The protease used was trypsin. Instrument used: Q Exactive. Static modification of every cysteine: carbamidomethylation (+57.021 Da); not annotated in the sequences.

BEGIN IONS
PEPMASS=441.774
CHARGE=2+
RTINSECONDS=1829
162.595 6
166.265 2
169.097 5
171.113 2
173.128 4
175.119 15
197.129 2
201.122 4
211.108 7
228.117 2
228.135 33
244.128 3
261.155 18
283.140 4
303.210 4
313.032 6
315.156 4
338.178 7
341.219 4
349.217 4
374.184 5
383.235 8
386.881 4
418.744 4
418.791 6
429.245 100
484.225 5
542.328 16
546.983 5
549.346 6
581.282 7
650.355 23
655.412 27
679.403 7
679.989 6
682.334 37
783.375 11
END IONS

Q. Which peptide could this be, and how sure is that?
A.
1. VQIIPANK | strong, 95%

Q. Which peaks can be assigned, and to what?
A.
- 261.16: y_2+
- 429.25: y_4+
- 542.33: y_5+
- 655.41: y_6+
- 228.14: b_2+
- 341.22: b_3+
- 244.13: y_2-NH3+
- 211.11: b_2-NH3+
- 169.10: internal PA
- 283.14: internal PAN

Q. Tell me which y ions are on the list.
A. y2, y4, y5 and y6.